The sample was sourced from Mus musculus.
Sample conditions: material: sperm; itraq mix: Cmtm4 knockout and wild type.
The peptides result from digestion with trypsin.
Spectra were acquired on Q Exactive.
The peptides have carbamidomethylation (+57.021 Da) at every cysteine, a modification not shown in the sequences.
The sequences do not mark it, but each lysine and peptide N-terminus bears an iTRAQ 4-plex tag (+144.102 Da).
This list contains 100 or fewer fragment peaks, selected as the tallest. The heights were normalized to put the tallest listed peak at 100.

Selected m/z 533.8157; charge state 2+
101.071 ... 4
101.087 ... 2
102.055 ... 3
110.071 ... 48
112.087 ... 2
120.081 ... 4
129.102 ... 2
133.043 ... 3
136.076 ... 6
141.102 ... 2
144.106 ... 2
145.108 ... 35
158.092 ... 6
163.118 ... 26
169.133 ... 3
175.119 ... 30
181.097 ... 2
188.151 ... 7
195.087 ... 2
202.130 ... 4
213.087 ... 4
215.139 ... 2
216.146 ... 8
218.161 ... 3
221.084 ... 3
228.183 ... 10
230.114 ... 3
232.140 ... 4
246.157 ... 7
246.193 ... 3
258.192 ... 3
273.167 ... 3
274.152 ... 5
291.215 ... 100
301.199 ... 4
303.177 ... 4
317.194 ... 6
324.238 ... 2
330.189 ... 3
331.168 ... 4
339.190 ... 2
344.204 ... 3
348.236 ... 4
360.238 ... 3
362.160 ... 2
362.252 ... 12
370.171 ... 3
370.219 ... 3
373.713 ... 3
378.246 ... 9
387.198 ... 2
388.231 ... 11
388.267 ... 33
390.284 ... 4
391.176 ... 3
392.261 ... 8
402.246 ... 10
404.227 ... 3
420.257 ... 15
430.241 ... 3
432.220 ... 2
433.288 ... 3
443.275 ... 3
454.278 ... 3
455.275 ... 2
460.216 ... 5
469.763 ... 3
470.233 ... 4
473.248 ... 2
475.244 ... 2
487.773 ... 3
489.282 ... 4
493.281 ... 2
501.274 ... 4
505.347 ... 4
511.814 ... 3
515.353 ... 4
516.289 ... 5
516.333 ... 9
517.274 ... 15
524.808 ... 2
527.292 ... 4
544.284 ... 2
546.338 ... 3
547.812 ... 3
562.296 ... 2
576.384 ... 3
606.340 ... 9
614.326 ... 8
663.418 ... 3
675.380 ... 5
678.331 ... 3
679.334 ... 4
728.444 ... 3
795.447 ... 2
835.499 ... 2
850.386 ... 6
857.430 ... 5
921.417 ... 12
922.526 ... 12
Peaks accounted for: y1 +K = 291.22, y2 +T = 392.26, y3 +L = 505.35, y4 +A = 576.38, y5 +S = 663.42, y7 +TA = 835.50, b1 +S = 232.14, b3 +TA = 404.23, b5 +SA = 562.30, b6 +L = 675.38, b4-H2O = 473.25, b5-H2O = 544.28, internal ASA = 230.11, tag ion = 145.11
Top hit: STASALTK (probable, 90%)
Chemical formula: C40[13C]6H83N11[15N]2O15
Calculated monoisotopic mass: 1065.6274 Da
Precursor mass error: -9.8 ppm
Matched intensity: 26%
Bond coverage: 6 of 7
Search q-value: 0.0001
Precursor neutral mass: 1065.617 Da
Order not shown by the fragments: T2-A3